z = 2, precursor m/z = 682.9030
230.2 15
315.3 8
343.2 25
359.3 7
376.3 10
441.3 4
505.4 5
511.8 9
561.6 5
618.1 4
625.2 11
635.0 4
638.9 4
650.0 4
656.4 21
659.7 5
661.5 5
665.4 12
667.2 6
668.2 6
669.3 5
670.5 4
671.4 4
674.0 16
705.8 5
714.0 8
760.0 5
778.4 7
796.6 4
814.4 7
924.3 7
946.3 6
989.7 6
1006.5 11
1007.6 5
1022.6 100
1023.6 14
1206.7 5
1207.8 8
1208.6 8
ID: (+229.16)-LPFIC(+57.02)EK(+229.16) [99%]
Theoretical neutral mass: 1363.7939 Da; Mass error: -1.8 ppm; Matched intensity: 54%; Backbone bonds with an ion: 5 of 6; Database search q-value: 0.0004; Protein match: Lymphocyte antigen 75 (LY75, O60449); Position in protein: 926-932; Protein's organism: Homo sapiens; Measured neutral mass: 1363.791 Da
Ion assignments: 315.3 a1, 343.2 b1, 359.3 y1-NH3, 376.3 y1, 505.4 y2, 511.8 y6++, 665.4 y3, 674.0 precursor-H2O++, 778.4 y4, 989.7 b6, 1022.6 y6, 1023.6 y6 M+1

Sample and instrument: The sample was prepared from Homo sapiens. Enzyme: trypsin. Data were collected with CID fragmentation on Orbitrap Fusion Lumos. MS2 resolution: low (0.5 m/z tolerance).